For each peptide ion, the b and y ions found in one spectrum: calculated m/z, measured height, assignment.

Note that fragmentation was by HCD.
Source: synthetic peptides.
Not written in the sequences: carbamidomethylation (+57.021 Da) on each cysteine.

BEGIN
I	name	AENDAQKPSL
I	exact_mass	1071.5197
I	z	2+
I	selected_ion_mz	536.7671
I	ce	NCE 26
  Peak m/z height (%) annotation
--------------------------------
   132.102          9        y1+
   201.087         94        b2+
   219.134          9        y2+
   315.130         21        b3+
   316.187         73        y3+
   379.706          2       y7++
   430.157         28        b4+
   436.727         41       y8++
   444.282         63        y4+
   471.220          5       b9++
   501.194         15        b5+
   501.249          6       y9++
   572.340         44        y5+
   629.253         24        b6+
   643.377         57        y6+
   757.348         13        b7+
   758.404         39        y7+
   872.447        100        y8+
   941.432          6        b9+
  1001.490          2        y9+
END

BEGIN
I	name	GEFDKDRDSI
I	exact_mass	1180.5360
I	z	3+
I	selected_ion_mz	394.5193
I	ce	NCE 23
  Peak m/z height (%) annotation
--------------------------------
   132.102          3        y1+
   187.071         15        b2+
   219.134          3        y2+
   367.196          9       y6++
   424.709         12       y7++
   482.212          2       b8++
   490.262          2        y4+
   498.243        100       y8++
   525.728          6       b9++
   562.765          3       y9++
   605.289          5        y5+
   733.384          4        y6+
   848.411          3        y7+
END

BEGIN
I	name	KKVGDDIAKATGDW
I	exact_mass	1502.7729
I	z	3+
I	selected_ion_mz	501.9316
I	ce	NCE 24
  Peak m/z height (%) annotation
--------------------------------
   129.102          6       b2++
   205.097         51        y1+
   257.197          2        b2+
   264.661          1       b5++
   320.124         10        y2+
   322.174         10       b6++
   356.266          1        b3+
   374.685          1       y7++
   377.146          2        y3+
   378.716         11       b7++
   414.235          3       b8++
   431.227          2       y8++
   478.282          3       b9++
   513.801          4      b10++
   528.314          2        b5+
   549.230          1        y5+
   564.325          6      b11++
   592.835         10      b12++
   643.341          8        b6+
   650.349        100      b13++
   677.325          5        y6+
   688.346          2      y13++
   748.362         15        y7+
   756.425          2        b7+
   827.462          2        b8+
END

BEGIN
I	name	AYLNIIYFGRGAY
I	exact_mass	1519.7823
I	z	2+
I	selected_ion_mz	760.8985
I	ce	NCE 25
  Peak m/z height (%) annotation
--------------------------------
   182.081          5        y1+
   235.108         37        b2+
   348.192         11        b3+
   462.235         29        b4+
   523.262         19        y5+
   575.319         36        b5+
   634.843          5      b11++
   670.331         29        y6+
   688.403          9        b6+
   833.394         82        y7+
   946.478        100        y8+
  1059.562         17        y9+
  1173.605         29       y10+
  1211.657          5       b10+
  1286.689         12       y11+
END

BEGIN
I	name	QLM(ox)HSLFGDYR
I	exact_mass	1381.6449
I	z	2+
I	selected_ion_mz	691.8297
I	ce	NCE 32
  Peak m/z height (%) annotation
--------------------------------
   175.119          7        y1+
   242.150          5        b2+
   338.182        100        y2+
   389.185          4        b3+
   453.209          2        y3+
   497.741          8       y8++
   510.231          8        y4+
   571.258          3       y9++
   657.299         17        y5+
   770.383         14        y6+
   857.415         30        y7+
   994.474         18        y8+
  1045.477          1        b9+
  1141.510          4        y9+
END

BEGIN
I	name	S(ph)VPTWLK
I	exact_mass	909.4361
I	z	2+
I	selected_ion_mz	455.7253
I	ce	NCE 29
  Peak m/z height (%) annotation
--------------------------------
   147.113          4        y1+
   260.197          3        y2+
   267.074          2        b2+
   322.692         98       y5++
   446.276          9        y3+
   547.324         11        y4+
   644.377        100        y5+
   743.445          1        y6+
END

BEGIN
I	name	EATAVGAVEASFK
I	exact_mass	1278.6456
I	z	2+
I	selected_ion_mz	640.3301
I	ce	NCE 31
  Peak m/z height (%) annotation
--------------------------------
   147.113         12        y1+
   201.087         14        b2+
   294.181          7        y2+
   302.135         10        b3+
   373.172         12        b4+
   381.213          9        y3+
   452.250          9        y4+
   472.240          3        b5+
   581.293          9        y5+
   680.361         12        y6+
   751.398         12        y7+
   808.420        100        y8+
   907.488         36        y9+
   978.525         16       y10+
  1079.573         11       y11+
END

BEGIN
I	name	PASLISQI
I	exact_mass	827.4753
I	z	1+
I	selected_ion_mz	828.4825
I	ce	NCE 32
  Peak m/z height (%) annotation
--------------------------------
   169.097         10        b2+
   256.129         47        b3+
   260.160          5        y2+
   347.193          8        y3+
   369.213        100        b4+
   460.277          2        y4+
   482.297         32        b5+
   569.329          6        b6+
   697.388          7        b7+
END

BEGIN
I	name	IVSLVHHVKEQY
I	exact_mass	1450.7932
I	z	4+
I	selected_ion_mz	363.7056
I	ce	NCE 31
  Peak m/z height (%) annotation
--------------------------------
   182.081        100        y1+
   213.160         51        b2+
   300.192         31        b3+
   310.140         10        y2+
   402.206         27       y6++
   443.269          5       b8++
   470.735         75       y7++
   520.270         26       y8++
   567.277         30        y4+
   576.812         17       y9++
   620.328         64      y10++
   666.346         21        y5+
   803.405         43        y6+
   940.464         15        y7+
END

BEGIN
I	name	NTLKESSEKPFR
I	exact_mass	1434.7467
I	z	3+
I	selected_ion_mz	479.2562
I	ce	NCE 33
  Peak m/z height (%) annotation
--------------------------------
   175.119         12        y1+
   210.124         11       y3++
   216.098         15        b2+
   274.171          5       y4++
   322.187          5        y2+
   329.182          3        b3+
   338.692          1       y5++
   382.208          3       y6++
   419.240        100        y3+
   425.725         11       y7++
   490.246         20       y8++
   547.335         18        y4+
   554.293         57       y9++
   586.320          3        b5+
   610.835         45      y10++
   661.359         15      y11++
   673.352          2        b6+
   676.378          7        y5+
   763.410          7        y6+
   850.442         20        y7+
   889.426          2        b8+
   979.484         22        y8+
  1107.579          2        y9+
END